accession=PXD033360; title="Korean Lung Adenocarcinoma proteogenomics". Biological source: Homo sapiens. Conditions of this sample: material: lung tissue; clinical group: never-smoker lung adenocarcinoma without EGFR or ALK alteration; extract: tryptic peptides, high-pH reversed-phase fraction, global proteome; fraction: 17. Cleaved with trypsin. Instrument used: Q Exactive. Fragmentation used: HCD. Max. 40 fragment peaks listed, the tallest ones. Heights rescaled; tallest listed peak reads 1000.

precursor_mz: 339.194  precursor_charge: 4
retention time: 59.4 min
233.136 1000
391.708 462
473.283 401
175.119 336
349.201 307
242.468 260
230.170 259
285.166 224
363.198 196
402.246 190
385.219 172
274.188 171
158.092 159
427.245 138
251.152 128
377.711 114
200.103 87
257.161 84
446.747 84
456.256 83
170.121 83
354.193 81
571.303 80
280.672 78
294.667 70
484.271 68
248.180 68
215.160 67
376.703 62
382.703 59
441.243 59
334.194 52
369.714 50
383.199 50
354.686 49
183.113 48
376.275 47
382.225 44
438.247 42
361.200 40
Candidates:
  [TMT6plex]-RDSHGVAQVR, probability 99%
Matched intensity: 58%
Bond coverage: 8 of 9
Organism: Homo sapiens
Observed mass: 1352.747 Da
Fragment ions: y1 (175.119); y2 (274.188); y3 (402.246); y4 (473.283); b2++ (251.152); b3++ (294.667); b4++ (363.198); b4+++ (242.468); b5++ (391.708); b6++ (441.243); y1-NH3 (158.092); y2-NH3 (257.161); y3-NH3 (385.219); y4-NH3 (456.256); b2-NH3 (484.271); b3-NH3 (571.303); b4-H2O++ (354.193); b4-NH3++ (354.686); b5-H2O++ (382.703); b5-NH3++ (383.199); internal AQ (200.103); whole tag (230.170)